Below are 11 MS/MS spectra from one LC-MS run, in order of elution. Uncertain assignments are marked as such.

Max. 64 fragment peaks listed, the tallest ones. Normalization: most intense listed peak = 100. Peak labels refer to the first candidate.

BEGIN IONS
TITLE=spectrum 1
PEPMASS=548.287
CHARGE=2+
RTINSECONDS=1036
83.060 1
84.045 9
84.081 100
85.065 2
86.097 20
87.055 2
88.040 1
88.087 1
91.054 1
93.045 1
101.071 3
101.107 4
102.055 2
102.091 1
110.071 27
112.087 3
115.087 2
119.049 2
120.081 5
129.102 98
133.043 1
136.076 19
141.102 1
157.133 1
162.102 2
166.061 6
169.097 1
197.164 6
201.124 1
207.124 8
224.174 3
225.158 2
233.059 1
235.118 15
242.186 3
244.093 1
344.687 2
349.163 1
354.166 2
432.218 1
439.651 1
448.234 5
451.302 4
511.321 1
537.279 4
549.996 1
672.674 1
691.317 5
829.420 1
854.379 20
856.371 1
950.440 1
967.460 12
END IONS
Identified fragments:
m/z 84.081: imm(K-NH3)
m/z 854.379: y7
m/z 86.097: imm(L/I)
m/z 136.076: imm(Y)
m/z 967.460: y8
m/z 84.045: imm(E-H2O)
m/z 691.317: y6
m/z 448.234: y4
m/z 101.107: a1
m/z 224.174: b2-H2O
m/z 112.087: imm(R-NH3)
m/z 242.186: b2
m/z 225.158: b2-NH3
m/z 102.055: imm(E)
m/z 87.055: imm(N)
m/z 950.440: y8-NH3
m/z 349.163: y3
First choice: KLYNEVRAC, firm

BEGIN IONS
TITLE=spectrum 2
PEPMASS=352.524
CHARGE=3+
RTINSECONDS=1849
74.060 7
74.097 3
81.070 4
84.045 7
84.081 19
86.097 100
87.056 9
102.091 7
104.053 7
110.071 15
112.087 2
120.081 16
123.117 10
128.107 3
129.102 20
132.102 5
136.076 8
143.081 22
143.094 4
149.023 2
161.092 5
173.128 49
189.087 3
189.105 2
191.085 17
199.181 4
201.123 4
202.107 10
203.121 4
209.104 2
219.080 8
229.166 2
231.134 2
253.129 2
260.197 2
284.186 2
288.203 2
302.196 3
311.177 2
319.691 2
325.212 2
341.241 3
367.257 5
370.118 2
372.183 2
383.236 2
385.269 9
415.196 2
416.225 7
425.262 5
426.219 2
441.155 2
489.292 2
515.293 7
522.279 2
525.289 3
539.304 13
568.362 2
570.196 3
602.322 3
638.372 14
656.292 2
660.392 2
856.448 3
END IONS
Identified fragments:
m/z 86.097: imm(L/I)
m/z 84.081: imm(K-NH3)
m/z 110.071: imm(H)
m/z 84.045: imm(E-H2O)
m/z 132.102: y1
m/z 199.181: a2
m/z 370.118: internal-CEH
m/z 441.155: internal-CEHA
m/z 415.196: y7^2
m/z 260.197: y2
First choice: LLCEHAEKL, tentative

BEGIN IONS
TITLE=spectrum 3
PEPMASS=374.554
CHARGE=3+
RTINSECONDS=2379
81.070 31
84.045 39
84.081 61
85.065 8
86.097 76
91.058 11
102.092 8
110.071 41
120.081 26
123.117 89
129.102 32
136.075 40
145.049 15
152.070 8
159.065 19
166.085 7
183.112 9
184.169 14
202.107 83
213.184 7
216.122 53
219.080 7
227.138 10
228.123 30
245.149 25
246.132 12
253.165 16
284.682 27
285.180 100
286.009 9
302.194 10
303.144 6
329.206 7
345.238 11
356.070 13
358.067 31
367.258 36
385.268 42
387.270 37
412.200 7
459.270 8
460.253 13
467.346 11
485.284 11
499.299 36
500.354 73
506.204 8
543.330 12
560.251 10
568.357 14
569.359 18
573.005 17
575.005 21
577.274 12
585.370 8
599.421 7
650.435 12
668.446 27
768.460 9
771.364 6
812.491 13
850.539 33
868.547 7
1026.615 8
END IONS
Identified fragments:
m/z 86.097: imm(L/I)
m/z 500.354: y4
m/z 84.081: imm(K-NH3)
m/z 136.075: imm(Y)
m/z 84.045: imm(Q-NH3)
m/z 387.270: y3
m/z 506.204: b4-NH3
m/z 599.421: y5
m/z 303.144: b5-NH3^2
First choice: KYCQVIRVI, good

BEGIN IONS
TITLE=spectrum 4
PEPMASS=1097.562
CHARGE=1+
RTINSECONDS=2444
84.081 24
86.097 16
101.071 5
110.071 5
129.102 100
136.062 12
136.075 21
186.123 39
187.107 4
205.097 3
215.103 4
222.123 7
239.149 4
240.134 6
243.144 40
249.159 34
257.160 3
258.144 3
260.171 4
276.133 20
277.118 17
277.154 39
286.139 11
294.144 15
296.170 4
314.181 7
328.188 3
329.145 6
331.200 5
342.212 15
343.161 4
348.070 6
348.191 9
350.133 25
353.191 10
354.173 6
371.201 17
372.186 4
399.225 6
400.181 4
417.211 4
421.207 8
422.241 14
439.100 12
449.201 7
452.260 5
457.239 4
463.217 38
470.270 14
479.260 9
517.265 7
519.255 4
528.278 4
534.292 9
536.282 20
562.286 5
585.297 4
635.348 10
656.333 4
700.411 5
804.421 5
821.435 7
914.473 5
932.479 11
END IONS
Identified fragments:
m/z 243.144: internal-GGK
m/z 277.154: b2
m/z 463.217: b4
m/z 249.159: a2
m/z 350.133: internal-YAD
m/z 84.081: imm(K-NH3)
m/z 136.075: imm(Y)
m/z 276.133: y2-H2O
m/z 536.282: y5
m/z 371.201: internal-GGKQ
m/z 86.097: imm(L/I)
m/z 294.144: y2
m/z 342.212: internal-VGGK
m/z 422.241: y3
m/z 932.479: b9
m/z 286.139: internal-ADV
m/z 635.348: y6
m/z 534.292: a5
m/z 479.260: y4
m/z 348.191: b3
m/z 449.201: internal-YADV
m/z 314.181: internal-GKQ
m/z 329.145: internal-DVGG
m/z 101.071: imm(Q)
m/z 914.473: b9-H2O
m/z 804.421: b8
m/z 562.286: b5
m/z 519.255: y5-NH3
m/z 343.161: internal-ADVG
First choice: LYADVGGKQF, firm

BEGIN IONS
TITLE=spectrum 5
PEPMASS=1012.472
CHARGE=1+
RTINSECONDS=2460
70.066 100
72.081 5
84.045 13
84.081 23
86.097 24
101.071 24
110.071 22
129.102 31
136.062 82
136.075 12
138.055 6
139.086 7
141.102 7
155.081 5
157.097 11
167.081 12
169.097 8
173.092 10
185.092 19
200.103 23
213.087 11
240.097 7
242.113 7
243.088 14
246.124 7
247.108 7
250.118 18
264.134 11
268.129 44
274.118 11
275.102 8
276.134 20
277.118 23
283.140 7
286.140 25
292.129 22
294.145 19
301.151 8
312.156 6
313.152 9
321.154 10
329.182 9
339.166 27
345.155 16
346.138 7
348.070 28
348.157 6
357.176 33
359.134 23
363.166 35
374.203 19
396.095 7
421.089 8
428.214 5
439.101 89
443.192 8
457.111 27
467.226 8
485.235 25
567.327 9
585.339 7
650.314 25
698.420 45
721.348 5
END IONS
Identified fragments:
m/z 70.066: imm(P)
m/z 268.129: internal-PST-H2O
m/z 363.166: b3
m/z 357.176: internal-APST
m/z 286.140: internal-PST
m/z 485.235: internal-PSTAQ
m/z 650.314: y6
m/z 101.071: a1
m/z 292.129: b2
m/z 276.134: y2-H2O
m/z 294.145: y2
m/z 84.045: imm(Q-NH3)
m/z 136.075: imm(Y)
m/z 264.134: a2
m/z 443.192: b4-NH3
m/z 301.151: internal-TAQ
m/z 283.140: internal-TAQ-H2O
m/z 721.348: y7
First choice: QYAPSTAQF, good

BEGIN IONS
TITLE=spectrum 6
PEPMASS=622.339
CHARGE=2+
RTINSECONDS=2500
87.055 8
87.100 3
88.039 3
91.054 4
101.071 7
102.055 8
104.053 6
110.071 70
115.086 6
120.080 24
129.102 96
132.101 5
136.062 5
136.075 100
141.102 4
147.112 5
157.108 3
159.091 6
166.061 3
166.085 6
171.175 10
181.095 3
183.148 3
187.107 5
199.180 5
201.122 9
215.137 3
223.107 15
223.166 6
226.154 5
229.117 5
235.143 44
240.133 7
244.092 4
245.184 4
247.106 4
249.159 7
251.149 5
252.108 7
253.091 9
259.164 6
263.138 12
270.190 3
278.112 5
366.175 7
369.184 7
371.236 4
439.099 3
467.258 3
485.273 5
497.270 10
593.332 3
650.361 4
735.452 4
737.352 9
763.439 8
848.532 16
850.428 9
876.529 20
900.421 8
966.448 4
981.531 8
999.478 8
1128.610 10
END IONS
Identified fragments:
m/z 136.075: imm(Y)
m/z 110.071: imm(H)
m/z 235.143: a2
m/z 263.138: b2
m/z 497.270: y4
m/z 102.055: imm(E)
m/z 87.055: imm(N)
m/z 981.531: y8
m/z 999.478: b8
m/z 366.175: internal-IHD
m/z 132.101: y1
m/z 245.184: y2
m/z 88.039: imm(D)
First choice: VYNEKIHDLL, tentative; alternatively KPPNTQSM[+15.9949]VLL, speculative

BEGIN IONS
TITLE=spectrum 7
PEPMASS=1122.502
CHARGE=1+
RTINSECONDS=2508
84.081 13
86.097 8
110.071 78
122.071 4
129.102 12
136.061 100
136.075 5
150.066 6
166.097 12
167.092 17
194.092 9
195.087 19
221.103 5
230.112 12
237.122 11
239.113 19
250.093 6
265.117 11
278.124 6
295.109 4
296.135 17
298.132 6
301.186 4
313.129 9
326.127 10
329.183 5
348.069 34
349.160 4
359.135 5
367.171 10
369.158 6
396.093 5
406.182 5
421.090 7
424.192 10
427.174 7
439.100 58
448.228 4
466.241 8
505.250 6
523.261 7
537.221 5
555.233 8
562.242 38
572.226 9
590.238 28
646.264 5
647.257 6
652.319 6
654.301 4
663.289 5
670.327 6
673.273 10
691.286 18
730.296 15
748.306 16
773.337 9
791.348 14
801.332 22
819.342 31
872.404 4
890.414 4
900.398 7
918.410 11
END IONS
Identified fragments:
m/z 110.071: imm(H)
m/z 562.242: a5
m/z 819.342: b8
m/z 590.238: b5
m/z 801.332: b8-H2O
m/z 691.286: b6
m/z 296.135: internal-GHT
m/z 748.306: b7
m/z 730.296: b7-H2O
m/z 791.348: a8
m/z 230.112: internal-TGA
m/z 265.117: b2
m/z 918.410: b9
m/z 237.122: a2
m/z 326.127: internal-MGH
m/z 673.273: b6-H2O
m/z 367.171: internal-HTGA
m/z 572.226: b5-H2O
m/z 427.174: internal-MGHT
m/z 900.398: b9-H2O
m/z 652.319: y6-H2O
m/z 670.327: y6
m/z 278.124: internal-GHT-H2O
m/z 663.289: a6
m/z 136.075: imm(Y)
m/z 329.183: internal-TGAV
m/z 890.414: a9
First choice: TYMGHTGAVW, firm

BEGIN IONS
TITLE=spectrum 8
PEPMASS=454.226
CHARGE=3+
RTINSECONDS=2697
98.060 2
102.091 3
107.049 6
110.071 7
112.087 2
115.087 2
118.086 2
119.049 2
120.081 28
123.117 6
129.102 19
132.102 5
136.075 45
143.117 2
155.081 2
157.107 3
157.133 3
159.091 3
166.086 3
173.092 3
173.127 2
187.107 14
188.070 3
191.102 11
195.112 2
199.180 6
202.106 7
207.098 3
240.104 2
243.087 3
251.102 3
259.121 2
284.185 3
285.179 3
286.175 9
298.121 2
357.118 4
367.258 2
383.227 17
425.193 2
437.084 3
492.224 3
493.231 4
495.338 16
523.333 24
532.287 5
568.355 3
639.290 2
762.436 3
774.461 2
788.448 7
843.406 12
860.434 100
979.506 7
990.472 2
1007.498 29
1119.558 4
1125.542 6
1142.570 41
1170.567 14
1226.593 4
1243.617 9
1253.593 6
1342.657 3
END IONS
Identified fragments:
m/z 860.434: b7
m/z 136.075: imm(Y)
m/z 1142.570: a9
m/z 1007.498: b8
m/z 120.081: imm(F)
m/z 1170.567: b9
m/z 843.406: b7-NH3
m/z 191.102: y2
m/z 979.506: a8
m/z 1253.593: b10-H2O
m/z 532.287: b4
m/z 173.092: y2-H2O
m/z 112.087: imm(R-NH3)
m/z 990.472: b8-NH3
First choice: RLFDRGDFYTA, good

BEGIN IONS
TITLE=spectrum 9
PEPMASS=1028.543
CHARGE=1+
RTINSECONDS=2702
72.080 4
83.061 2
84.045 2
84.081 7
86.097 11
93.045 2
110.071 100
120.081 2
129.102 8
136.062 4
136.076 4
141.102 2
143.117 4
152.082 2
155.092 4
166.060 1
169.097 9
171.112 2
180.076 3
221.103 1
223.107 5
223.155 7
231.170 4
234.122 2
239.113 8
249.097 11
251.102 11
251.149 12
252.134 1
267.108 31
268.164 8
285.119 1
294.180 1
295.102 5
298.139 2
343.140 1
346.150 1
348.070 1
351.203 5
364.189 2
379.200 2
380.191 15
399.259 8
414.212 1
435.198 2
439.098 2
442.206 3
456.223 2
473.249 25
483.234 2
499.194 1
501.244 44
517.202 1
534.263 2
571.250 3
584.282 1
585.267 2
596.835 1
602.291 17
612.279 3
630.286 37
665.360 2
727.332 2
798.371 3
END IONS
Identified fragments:
m/z 110.071: imm(H)
m/z 501.244: b4
m/z 630.286: b5
m/z 267.108: internal-HE
m/z 473.249: a4
m/z 602.291: a5
m/z 380.191: internal-LHE
m/z 251.149: internal-LH
m/z 249.097: internal-HE-H2O
m/z 86.097: imm(L/I)
m/z 251.102: b2
m/z 169.097: internal-PA
m/z 239.113: internal-HE-CO
m/z 268.164: internal-PAV
m/z 399.259: y4
m/z 223.155: internal-LH-CO
m/z 223.107: a2
m/z 143.117: internal-AV-CO
m/z 231.170: y2
m/z 72.080: imm(V)
m/z 136.076: imm(Y)
m/z 612.279: b5-H2O
m/z 798.371: b7
m/z 665.360: y6
m/z 435.198: internal-HEPA
m/z 364.189: b3
m/z 141.102: internal-PA-CO
m/z 727.332: b6
m/z 84.045: imm(E-H2O)
m/z 171.112: internal-AV
m/z 298.139: internal-EPA
m/z 483.234: b4-H2O
m/z 414.212: internal-YLH
First choice: SYLHEPAVL, firm

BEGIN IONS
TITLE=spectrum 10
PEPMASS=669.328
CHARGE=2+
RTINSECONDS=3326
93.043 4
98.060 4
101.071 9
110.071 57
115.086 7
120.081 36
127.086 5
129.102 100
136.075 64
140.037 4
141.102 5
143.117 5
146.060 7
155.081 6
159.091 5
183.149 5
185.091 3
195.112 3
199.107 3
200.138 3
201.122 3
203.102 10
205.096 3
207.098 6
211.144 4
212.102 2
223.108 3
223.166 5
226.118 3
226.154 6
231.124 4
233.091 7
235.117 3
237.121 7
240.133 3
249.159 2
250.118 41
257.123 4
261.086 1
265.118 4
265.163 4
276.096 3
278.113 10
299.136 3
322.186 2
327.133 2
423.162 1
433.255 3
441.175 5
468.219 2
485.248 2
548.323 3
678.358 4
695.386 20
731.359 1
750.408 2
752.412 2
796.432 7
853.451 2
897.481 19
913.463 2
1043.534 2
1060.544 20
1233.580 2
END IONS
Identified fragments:
m/z 136.075: imm(Y)
m/z 250.118: a2
m/z 120.081: imm(F)
m/z 1060.544: y8
m/z 695.386: y5
m/z 897.481: y7
m/z 278.113: b2
m/z 203.102: internal-TT
m/z 796.432: y6
m/z 237.121: internal-YT-CO
m/z 441.175: b3
m/z 183.149: internal-PI-CO
m/z 265.118: internal-YT
m/z 678.358: y5-NH3
m/z 211.144: internal-PI
m/z 433.255: internal-IYR
m/z 185.091: internal-TT-H2O
m/z 299.136: internal-YY-CO
m/z 199.107: internal-TP
m/z 485.248: y3
m/z 322.186: y2
m/z 327.133: internal-YY
m/z 468.219: y3-NH3
m/z 423.162: b3-H2O
m/z 261.086: b2-NH3
First choice: NYYTTPIYRF, firm

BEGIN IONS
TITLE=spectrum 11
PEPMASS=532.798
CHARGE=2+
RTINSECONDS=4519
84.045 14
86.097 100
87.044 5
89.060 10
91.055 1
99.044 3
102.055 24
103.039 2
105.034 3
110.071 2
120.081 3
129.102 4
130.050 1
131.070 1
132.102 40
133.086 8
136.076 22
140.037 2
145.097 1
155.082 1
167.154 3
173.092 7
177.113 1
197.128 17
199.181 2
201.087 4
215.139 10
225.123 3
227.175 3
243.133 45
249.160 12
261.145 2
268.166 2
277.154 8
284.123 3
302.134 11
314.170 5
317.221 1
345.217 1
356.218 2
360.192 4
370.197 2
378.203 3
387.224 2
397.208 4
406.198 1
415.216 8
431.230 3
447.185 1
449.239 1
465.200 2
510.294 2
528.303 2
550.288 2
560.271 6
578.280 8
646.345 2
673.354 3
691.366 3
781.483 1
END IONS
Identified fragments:
m/z 86.097: imm(L/I)
m/z 243.133: y2-H2O
m/z 132.102: y1
m/z 102.055: imm(E)
m/z 136.076: imm(Y)
m/z 197.128: internal-LT-H2O
m/z 84.045: imm(E-H2O)
m/z 249.160: a2
m/z 302.134: internal-TAE
m/z 215.139: internal-LT
m/z 277.154: b2
m/z 578.280: b5
m/z 415.216: internal-LTAE
m/z 173.092: internal-TA
m/z 560.271: b5-H2O
m/z 314.170: internal-AEI
m/z 360.192: b3-H2O
m/z 201.087: internal-AE
m/z 378.203: b3
m/z 673.354: b6-H2O
m/z 227.175: internal-IL
m/z 431.230: b4-H2O
m/z 284.123: internal-TAE-H2O
m/z 691.366: b6
m/z 199.181: internal-IL-CO
m/z 550.288: a5
m/z 261.145: y2
m/z 356.218: y3-H2O
m/z 145.097: internal-TA-CO
m/z 155.082: internal-TA-H2O
m/z 449.239: b4
First choice: YLTAEILEL, good

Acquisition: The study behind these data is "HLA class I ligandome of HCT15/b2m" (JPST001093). Derived from Homo sapiens. Immunopeptidomics study profiling the HLA class I ligandome (peptides presented by HLA class I) of the colorectal cancer cell line HCT15 carrying beta-2-microglobulin (HCT15/b2m). HLA class I complexes were immunoprecipitated with the W6/32 antibody and the eluted peptides analysed by LC-MS/MS; a single run is deposited. Was there a digestion step? No, the peptides were measured without protease treatment. The mass spectrometer used for acquisition was Q Exactive.